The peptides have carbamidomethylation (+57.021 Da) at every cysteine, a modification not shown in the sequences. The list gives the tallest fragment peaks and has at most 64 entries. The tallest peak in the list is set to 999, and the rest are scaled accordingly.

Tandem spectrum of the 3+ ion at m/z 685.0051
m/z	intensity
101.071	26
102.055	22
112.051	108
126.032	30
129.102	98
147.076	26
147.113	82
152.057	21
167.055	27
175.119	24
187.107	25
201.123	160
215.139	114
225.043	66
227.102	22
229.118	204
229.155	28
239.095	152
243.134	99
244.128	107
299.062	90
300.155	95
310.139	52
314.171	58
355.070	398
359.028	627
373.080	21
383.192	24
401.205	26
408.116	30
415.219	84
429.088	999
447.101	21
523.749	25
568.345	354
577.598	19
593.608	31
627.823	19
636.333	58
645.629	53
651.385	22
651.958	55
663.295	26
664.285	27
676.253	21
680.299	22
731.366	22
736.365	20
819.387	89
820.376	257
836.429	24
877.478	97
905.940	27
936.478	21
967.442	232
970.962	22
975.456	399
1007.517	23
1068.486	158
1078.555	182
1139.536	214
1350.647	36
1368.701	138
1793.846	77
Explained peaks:
m/z 147.113: y1 +K
m/z 568.345: y5
m/z 975.456: y8 +PET[Phospho]
m/z 523.749: y9(2+) +A
m/z 905.940: y16(2+)
m/z 243.134: b2 +LE
m/z 736.365: b6
m/z 936.478: b8 +VT
m/z 1007.517: b9 +A
m/z 1078.555: b10 +A
m/z 129.102: y1-18
m/z 651.385: y6-98
m/z 877.478: y8-98
m/z 1793.846: y16-17
m/z 215.139: a2
m/z 244.128: int. TAA
m/z 408.116: int. PET[Phospho]
m/z 101.071: immonium Q
m/z 102.055: immonium E
Putative IDs:
1. LEQEVHVTAAPET[Phospho]PPVQK | 90%
Molecular formula: C87H142N23O32P | Monoisotopic mass: 2051.9929 Da | Taxon: Exaiptasia diaphana | Measured neutral mass: 2051.993 Da | Order not fixed by the main ion series: L1-E2, Q3-H6, V7-T8, P11-T13, P14-Q17

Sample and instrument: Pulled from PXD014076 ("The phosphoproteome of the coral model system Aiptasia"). Taxonomy: Exaiptasia diaphana. Proteins were proteolysed with trypsin. Multiply charged fragments may be listed at their singly charged m/z, since the data were charge-deconvoluted.